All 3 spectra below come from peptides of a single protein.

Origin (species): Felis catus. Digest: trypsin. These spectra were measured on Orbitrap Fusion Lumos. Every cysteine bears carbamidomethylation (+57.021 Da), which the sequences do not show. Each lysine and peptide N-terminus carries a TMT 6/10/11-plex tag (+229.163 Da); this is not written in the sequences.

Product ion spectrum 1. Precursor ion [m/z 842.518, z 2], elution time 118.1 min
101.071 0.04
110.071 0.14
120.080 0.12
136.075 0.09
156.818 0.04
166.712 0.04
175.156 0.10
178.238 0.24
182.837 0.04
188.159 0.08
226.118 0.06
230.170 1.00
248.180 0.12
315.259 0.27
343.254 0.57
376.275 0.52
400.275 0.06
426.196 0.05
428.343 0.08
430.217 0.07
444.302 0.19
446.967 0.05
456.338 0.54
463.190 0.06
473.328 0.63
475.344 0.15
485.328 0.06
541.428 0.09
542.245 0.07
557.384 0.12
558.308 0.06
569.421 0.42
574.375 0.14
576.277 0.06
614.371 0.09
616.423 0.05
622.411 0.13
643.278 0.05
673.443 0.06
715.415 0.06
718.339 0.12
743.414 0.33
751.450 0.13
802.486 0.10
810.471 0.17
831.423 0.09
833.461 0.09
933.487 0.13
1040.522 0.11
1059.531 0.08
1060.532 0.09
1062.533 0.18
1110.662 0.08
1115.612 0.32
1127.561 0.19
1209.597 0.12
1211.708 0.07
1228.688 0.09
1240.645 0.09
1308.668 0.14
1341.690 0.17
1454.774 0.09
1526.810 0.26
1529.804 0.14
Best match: LILPSEEVTPK
Probability correct: 0.99
Competing matches: -
Assignments:
101.071 0.04 = n/a
110.071 0.14 = n/a
120.080 0.12 = n/a
136.075 0.09 = n/a
156.818 0.04 = n/a
166.712 0.04 = n/a
175.156 0.10 = n/a
178.238 0.24 = n/a
182.837 0.04 = n/a
188.159 0.08 = n/a
226.118 0.06 = n/a
230.170 1.00 = intact tag
248.180 0.12 = n/a
315.259 0.27 = a1
343.254 0.57 = b1
376.275 0.52 = y1
400.275 0.06 = n/a
426.196 0.05 = n/a
428.343 0.08 = a2
430.217 0.07 = n/a
444.302 0.19 = n/a
446.967 0.05 = n/a
456.338 0.54 = b2
463.190 0.06 = n/a
473.328 0.63 = y2
475.344 0.15 = n/a
485.328 0.06 = n/a
541.428 0.09 = a3
542.245 0.07 = internal PSEEV
557.384 0.12 = n/a
558.308 0.06 = y8 2+
569.421 0.42 = b3
574.375 0.14 = y3
576.277 0.06 = n/a
614.371 0.09 = n/a
616.423 0.05 = n/a
622.411 0.13 = n/a
643.278 0.05 = n/a
673.443 0.06 = y4
715.415 0.06 = n/a
718.339 0.12 = n/a
743.414 0.33 = n/a
751.450 0.13 = n/a
802.486 0.10 = y5
810.471 0.17 = n/a
831.423 0.09 = n/a
833.461 0.09 = n/a
933.487 0.13 = n/a
1040.522 0.11 = n/a
1059.531 0.08 = n/a
1060.532 0.09 = n/a
1062.533 0.18 = n/a
1110.662 0.08 = b8
1115.612 0.32 = y8
1127.561 0.19 = n/a
1209.597 0.12 = n/a
1211.708 0.07 = b9
1228.688 0.09 = y9
1240.645 0.09 = n/a
1308.668 0.14 = n/a
1341.690 0.17 = n/a
1454.774 0.09 = n/a
1526.810 0.26 = n/a
1529.804 0.14 = n/a
Likely co-fragmented peptide: LTLSCEEFVK, charge 2, m/z 842.47; its peaks: b2 444.302, y2 475.344, b3 557.384, y3 622.411, y4 751.450, b6 933.487, y6 1040.522, b7 1062.533, y7 1127.561, b8 1209.597, y8 1240.645, b9 1308.668, y9 1341.690

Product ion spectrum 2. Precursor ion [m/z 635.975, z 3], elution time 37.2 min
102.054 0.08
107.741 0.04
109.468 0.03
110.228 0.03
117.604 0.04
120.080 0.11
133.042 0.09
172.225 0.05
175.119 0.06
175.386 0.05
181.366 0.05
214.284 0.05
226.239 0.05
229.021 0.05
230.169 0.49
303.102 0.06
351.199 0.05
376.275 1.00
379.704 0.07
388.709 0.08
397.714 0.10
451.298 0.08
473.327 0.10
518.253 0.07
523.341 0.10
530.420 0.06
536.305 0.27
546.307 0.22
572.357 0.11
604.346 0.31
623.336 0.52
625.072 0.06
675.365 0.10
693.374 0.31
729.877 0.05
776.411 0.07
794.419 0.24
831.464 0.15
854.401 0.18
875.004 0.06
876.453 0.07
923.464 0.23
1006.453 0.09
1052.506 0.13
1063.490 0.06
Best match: SQTFTEECASCK
Probability correct: 0.99
Competing matches: -
Assignments:
102.054 0.08 = imm. E
107.741 0.04 = n/a
109.468 0.03 = n/a
110.228 0.03 = n/a
117.604 0.04 = n/a
120.080 0.11 = imm. F
133.042 0.09 = imm. C(cam)
172.225 0.05 = n/a
175.119 0.06 = n/a
175.386 0.05 = n/a
181.366 0.05 = n/a
214.284 0.05 = n/a
226.239 0.05 = n/a
229.021 0.05 = n/a
230.169 0.49 = intact tag
303.102 0.06 = n/a
351.199 0.05 = n/a
376.275 1.00 = y1
379.704 0.07 = n/a
388.709 0.08 = n/a
397.714 0.10 = n/a
451.298 0.08 = n/a
473.327 0.10 = n/a
518.253 0.07 = n/a
523.341 0.10 = n/a
530.420 0.06 = n/a
536.305 0.27 = y2
546.307 0.22 = b3
572.357 0.11 = n/a
604.346 0.31 = n/a
623.336 0.52 = y3
625.072 0.06 = n/a
675.365 0.10 = b4-H2O
693.374 0.31 = b4
729.877 0.05 = n/a
776.411 0.07 = b5-H2O
794.419 0.24 = b5
831.464 0.15 = n/a
854.401 0.18 = y5
875.004 0.06 = n/a
876.453 0.07 = n/a
923.464 0.23 = b6
1006.453 0.09 = n/a
1052.506 0.13 = b7
1063.490 0.06 = n/a

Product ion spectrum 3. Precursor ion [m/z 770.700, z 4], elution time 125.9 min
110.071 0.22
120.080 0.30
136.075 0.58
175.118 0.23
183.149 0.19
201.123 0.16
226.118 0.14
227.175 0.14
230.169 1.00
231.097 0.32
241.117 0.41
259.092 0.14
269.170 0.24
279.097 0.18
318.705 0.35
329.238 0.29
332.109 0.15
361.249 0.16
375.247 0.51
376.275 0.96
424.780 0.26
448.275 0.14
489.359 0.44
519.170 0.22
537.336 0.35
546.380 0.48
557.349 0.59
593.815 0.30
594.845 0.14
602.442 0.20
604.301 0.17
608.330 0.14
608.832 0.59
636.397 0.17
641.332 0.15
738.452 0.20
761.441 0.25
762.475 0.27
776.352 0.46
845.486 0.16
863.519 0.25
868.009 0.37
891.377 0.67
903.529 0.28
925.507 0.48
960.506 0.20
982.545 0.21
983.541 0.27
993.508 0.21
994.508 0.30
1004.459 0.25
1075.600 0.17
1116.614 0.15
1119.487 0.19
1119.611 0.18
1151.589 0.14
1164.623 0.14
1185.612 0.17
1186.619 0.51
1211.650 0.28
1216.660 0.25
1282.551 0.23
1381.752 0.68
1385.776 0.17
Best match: LGHVLVVDEADKAPTNVTCILK
Probability correct: 0.99
Competing matches: -
Assignments:
110.071 0.22 = imm. H
120.080 0.30 = n/a
136.075 0.58 = n/a
175.118 0.23 = n/a
183.149 0.19 = n/a
201.123 0.16 = n/a
226.118 0.14 = n/a
227.175 0.14 = n/a
230.169 1.00 = intact tag
231.097 0.32 = n/a
241.117 0.41 = n/a
259.092 0.14 = n/a
269.170 0.24 = b3 2+
279.097 0.18 = n/a
318.705 0.35 = b4 2+
329.238 0.29 = n/a
332.109 0.15 = n/a
361.249 0.16 = n/a
375.247 0.51 = b5 2+
376.275 0.96 = y1
424.780 0.26 = b6 2+
448.275 0.14 = n/a
489.359 0.44 = y2
519.170 0.22 = n/a
537.336 0.35 = b3
546.380 0.48 = n/a
557.349 0.59 = n/a
593.815 0.30 = n/a
594.845 0.14 = n/a
602.442 0.20 = y3
604.301 0.17 = n/a
608.330 0.14 = n/a
608.832 0.59 = n/a
636.397 0.17 = b4
641.332 0.15 = n/a
738.452 0.20 = n/a
761.441 0.25 = n/a
762.475 0.27 = y4
776.352 0.46 = n/a
845.486 0.16 = n/a
863.519 0.25 = y5
868.009 0.37 = b12 2+
891.377 0.67 = n/a
903.529 0.28 = b13 2+
925.507 0.48 = n/a
960.506 0.20 = n/a
982.545 0.21 = n/a
983.541 0.27 = n/a
993.508 0.21 = n/a
994.508 0.30 = n/a
1004.459 0.25 = n/a
1075.600 0.17 = n/a
1116.614 0.15 = y16 2+
1119.487 0.19 = n/a
1119.611 0.18 = n/a
1151.589 0.14 = n/a
1164.623 0.14 = n/a
1185.612 0.17 = n/a
1186.619 0.51 = n/a
1211.650 0.28 = n/a
1216.660 0.25 = n/a
1282.551 0.23 = n/a
1381.752 0.68 = n/a
1385.776 0.17 = n/a

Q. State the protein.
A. VWFA domain-containing protein (VWA8, A0ABI7Y807).